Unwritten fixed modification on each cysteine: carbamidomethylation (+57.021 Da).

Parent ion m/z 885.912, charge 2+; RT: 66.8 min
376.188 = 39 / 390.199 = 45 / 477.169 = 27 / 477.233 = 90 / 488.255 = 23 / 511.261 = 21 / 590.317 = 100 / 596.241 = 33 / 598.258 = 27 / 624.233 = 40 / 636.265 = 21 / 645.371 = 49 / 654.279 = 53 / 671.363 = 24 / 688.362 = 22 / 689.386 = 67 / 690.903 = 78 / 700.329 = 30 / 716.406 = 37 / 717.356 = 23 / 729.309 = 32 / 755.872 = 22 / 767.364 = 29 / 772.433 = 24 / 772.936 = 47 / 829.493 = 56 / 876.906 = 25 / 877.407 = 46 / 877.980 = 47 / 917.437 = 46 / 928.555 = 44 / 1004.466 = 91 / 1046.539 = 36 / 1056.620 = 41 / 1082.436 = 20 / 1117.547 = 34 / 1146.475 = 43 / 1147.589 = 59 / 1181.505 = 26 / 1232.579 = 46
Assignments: 376.188 [b3], 390.199 [y3], 636.265 [b5-H2O], 654.279 [b5], 688.362 [y6], 767.364 [b6], 876.906 [prec-H2O++], 877.407 [prec-NH3++], 917.437 [y8], 1004.466 [y9], 1117.547 [y10], 1232.579 [y11]
Likeliest peptide: FDLYDISNDGQIDQK
Confidence in the match: 0.99
Modifications: none
Matched intensity: 30%
Bond coverage: 7 of 14
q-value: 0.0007
Termini: one end was not made by the enzyme
Order taken from the database: F1-L3, N8-D9, G10-I12, D13-K15

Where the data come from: The sample was sourced from Adineta vaga. The sample: material: whole animal soluble protein extract. Proteolysis: trypsin. The spectra were recorded on timsTOF Pro.